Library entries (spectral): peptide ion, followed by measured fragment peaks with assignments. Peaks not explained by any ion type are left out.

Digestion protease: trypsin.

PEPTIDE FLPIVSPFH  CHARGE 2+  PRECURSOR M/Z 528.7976
(110.072 15) (imm H)
(120.081 69) (imm F)
(156.077 75) (y(1))
(183.149 96) (internal LP-CO)
(211.144 46) (internal LP)
(217.135 3) (internal PF-CO)
(233.165 63) (a(2))
(245.130 3) (internal PF)
(261.160 13) (b(2))
(303.145 12) (y(2))
(310.213 12) (internal PIV)
(332.160 4) (internal SPF)
(358.213 3) (b(3))
(382.187 4) (y(3)-H2O)
(400.198 74) (y(3))
(469.221 5) (y(4)-H2O)
(487.230 46) (y(4))
(568.287 9) (y(5)-H2O)
(586.298 86) (y(5))
(641.363 8) (internal PIVSPF)
(699.383 36) (y(6))
(796.436 100) (y(7))
Posterior probability: 0.99

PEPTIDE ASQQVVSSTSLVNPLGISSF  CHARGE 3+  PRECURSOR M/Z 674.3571
(101.071 23) (imm Q)
(120.081 91) (imm F)
(166.086 100) (y(1))
(211.142 18) (internal PL)
(235.109 8) (y(2)-H2O)
(253.118 55) (y(2))
(257.123 10) (internal QQ)
(268.164 31) (internal PLG)
(340.151 10) (y(3))
(382.207 16) (internal NPLG)
(415.190 22) (b(4))
(497.232 10) (b(5)-NH3)
(514.262 45) (b(5))
(613.331 36) (b(6))
(700.363 12) (b(7))
(720.392 28) (y(7))
(957.468 14) (b(10)-H2O)
(1070.557 8) (b(11)-H2O)
Posterior probability: 0.99

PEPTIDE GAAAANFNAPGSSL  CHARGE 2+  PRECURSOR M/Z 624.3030
(101.070 13) (a(2))
(120.080 23) (imm F)
(132.101 28) (y(1))
(200.105 36) (b(3))
(201.124 11) (y(2)-H2O)
(226.119 11) (internal APG)
(257.124 12) (internal AAN)
(271.140 20) (b(4))
(329.146 9) (internal PGSS)
(442.231 16) (y(5)-H2O)
(447.196 10) (internal ANFN)
(460.241 100) (y(5))
(531.278 17) (y(6))
(603.287 8) (b(7))
(700.301 12) (b(8)-NH3)
(771.344 19) (b(9)-NH3)
(788.367 21) (b(9))
(885.419 10) (b(10))
Posterior probability: 0.99

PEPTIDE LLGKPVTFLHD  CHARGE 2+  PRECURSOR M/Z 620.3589
(110.071 39) (imm H)
(120.081 15) (imm F)
(227.175 10) (b(2))
(271.104 34) (y(2))
(299.208 7) (internal LGK)
(445.245 9) (internal PVTF)
(531.255 6) (y(4))
(558.330 12) (internal PVTFL)
(632.306 13) (y(5))
(695.388 14) (internal PVTFLH)
(731.373 4) (y(6))
(810.419 7) (y(7)-H2O)
(828.425 100) (y(7))
(969.616 16) (b(9))
(1013.543 32) (y(9))
Posterior probability: 0.99

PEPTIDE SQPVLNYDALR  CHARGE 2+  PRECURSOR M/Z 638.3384
(136.075 4) (imm Y)
(169.133 21) (internal PV-CO)
(188.103 2) (a(2))
(197.128 14) (internal PV)
(199.070 3) (b(2)-NH3)
(216.098 20) (b(2))
(313.150 1) (b(3))
(359.240 8) (y(3))
(474.269 3) (y(4))
(702.348 1) (internal PVLNYD)
(734.349 2) (y(6)-NH3)
(751.374 23) (y(6))
(847.433 2) (y(7)-NH3)
(864.458 49) (y(7))
(963.526 15) (y(8))
(1043.544 3) (y(9)-NH3)
(1060.579 100) (y(9))
Posterior probability: 0.99